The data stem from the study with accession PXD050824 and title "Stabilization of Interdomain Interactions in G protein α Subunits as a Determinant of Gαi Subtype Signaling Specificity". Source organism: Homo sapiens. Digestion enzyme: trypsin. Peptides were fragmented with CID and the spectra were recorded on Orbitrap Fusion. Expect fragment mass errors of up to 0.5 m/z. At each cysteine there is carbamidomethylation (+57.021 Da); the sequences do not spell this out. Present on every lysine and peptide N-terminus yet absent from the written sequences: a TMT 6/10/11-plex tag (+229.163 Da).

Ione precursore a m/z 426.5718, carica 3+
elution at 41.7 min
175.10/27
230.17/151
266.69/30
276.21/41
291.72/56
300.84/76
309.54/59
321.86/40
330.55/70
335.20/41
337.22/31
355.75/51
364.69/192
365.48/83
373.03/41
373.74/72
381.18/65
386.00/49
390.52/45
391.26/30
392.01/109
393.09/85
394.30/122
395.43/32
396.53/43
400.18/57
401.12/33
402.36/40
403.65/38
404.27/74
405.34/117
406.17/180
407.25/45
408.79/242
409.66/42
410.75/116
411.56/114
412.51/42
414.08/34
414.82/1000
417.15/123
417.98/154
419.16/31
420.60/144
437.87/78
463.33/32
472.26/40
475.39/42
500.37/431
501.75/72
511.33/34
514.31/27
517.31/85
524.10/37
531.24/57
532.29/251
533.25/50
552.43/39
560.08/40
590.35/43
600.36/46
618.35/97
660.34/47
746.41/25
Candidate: VTSTQQQTR - 99%
Precursor mass error: -0.2 ppm
Explained intensity: 18%
Protein match: Paxillin (PXN, P49023)
Position in protein: 248-256
Taxon: Homo sapiens
Precursor neutral mass: 1276.694 Da
Assigned peaks: 175.10 -> y1; 276.21 -> y2; 404.27 -> y3; 532.29 -> y4; 660.34 -> y5; 517.31 -> b3; 618.35 -> b4; 746.41 -> b5; 364.69 -> b5-H2O++; 420.60 -> prec-H2O+++; 533.25 -> y4 isotope